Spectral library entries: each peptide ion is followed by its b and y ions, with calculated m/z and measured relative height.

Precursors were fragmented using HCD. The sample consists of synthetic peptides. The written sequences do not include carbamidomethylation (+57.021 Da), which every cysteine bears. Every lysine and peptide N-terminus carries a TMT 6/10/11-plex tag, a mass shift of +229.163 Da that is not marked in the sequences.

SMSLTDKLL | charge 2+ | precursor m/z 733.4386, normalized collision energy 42
317.202 / 579 "b1"
448.243 / 400 "b2"
535.275 / 649 "b3"
602.444 / 799 "y3"
611.349 / 310 "b7^2+"
648.359 / 350 "b4"
667.891 / 60 "b8^2+"
717.471 / 120 "y4"
749.406 / 220 "b5"
818.518 / 200 "y5"
864.433 / 999 "b6"
931.603 / 80 "y6"
1018.635 / 120 "y7"
1149.675 / 140 "y8"

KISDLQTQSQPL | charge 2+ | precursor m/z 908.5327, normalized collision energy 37
132.102 / 70 "y1"
229.155 / 999 "y2"
572.361 / 769 "b6^2+"
587.428 / 280 "b1"
622.884 / 350 "b7^2+"
686.914 / 340 "b8^2+"
700.512 / 100 "b2"
730.430 / 180 "b9^2+"
787.544 / 50 "b3"
794.459 / 60 "b10^2+"
902.571 / 460 "b4"
1015.655 / 150 "b5"
1143.714 / 190 "b6"
1244.761 / 60 "b7"
1372.820 / 50 "b8"
1459.852 / 40 "b9"
1587.911 / 20 "b10"

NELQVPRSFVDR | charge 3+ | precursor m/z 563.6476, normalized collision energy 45
175.119 / 929 "y1"
195.111 / 20 "y3^2+"
290.146 / 60 "y2"
344.213 / 230 "b1"
389.214 / 40 "y3"
438.738 / 50 "y7^2+"
473.256 / 999 "b2"
488.272 / 40 "y8^2+"
533.814 / 50 "b7^2+"
536.283 / 50 "y4"
552.301 / 20 "y9^2+"
577.330 / 40 "b8^2+"
586.340 / 509 "b3"
608.844 / 40 "y10^2+"
623.315 / 170 "y5"
650.864 / 20 "b9^2+"
673.365 / 10 "y11^2+"
700.398 / 10 "b10^2+"
714.398 / 380 "b4"
757.912 / 30 "b11^2+"
813.467 / 90 "b5"
1216.680 / 10 "y10"

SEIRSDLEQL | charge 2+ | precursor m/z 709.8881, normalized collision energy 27
260.160 / 140 "y2"
317.202 / 70 "b1"
401.735 / 20 "b5^2+"
446.245 / 400 "b2"
459.248 / 999 "b6^2+"
502.287 / 50 "y4"
515.790 / 150 "b7^2+"
559.329 / 60 "b3"
580.311 / 719 "b8^2+"
644.341 / 869 "b9^2+"
715.430 / 40 "b4"
917.489 / 70 "b6"
973.531 / 180 "y8"
1159.616 / 70 "b8"